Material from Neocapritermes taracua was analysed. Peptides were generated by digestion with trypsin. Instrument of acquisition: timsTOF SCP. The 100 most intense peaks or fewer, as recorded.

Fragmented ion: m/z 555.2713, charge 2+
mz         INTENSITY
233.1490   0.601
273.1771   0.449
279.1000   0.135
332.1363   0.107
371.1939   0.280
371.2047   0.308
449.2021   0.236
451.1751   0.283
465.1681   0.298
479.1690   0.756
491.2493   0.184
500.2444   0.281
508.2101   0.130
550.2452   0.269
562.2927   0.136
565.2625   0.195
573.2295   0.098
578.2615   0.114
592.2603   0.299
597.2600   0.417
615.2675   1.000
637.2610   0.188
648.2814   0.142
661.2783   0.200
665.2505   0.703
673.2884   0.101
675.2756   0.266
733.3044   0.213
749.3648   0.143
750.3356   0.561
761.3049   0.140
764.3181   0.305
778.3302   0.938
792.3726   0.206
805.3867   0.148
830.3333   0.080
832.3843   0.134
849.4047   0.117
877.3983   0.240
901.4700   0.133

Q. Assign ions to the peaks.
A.
| m/z | ion |
|---|---|
| 233.1490 | y2 +TL |
| 371.2047 | b3 +WIA |
| 500.2444 | b4 +E |
| 615.2675 | b5 +D |
| 778.3302 | b6 +Y |
| 877.3983 | b7 +V |
| 792.3726 | y7-H2O |
| 597.2600 | b5-H2O |
| 750.3356 | a6 |
| 849.4047 | a7 |
| 479.1690 | int(AEDY) |

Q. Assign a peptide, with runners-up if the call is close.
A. WIAEDYVTL
Match confidence: almost certain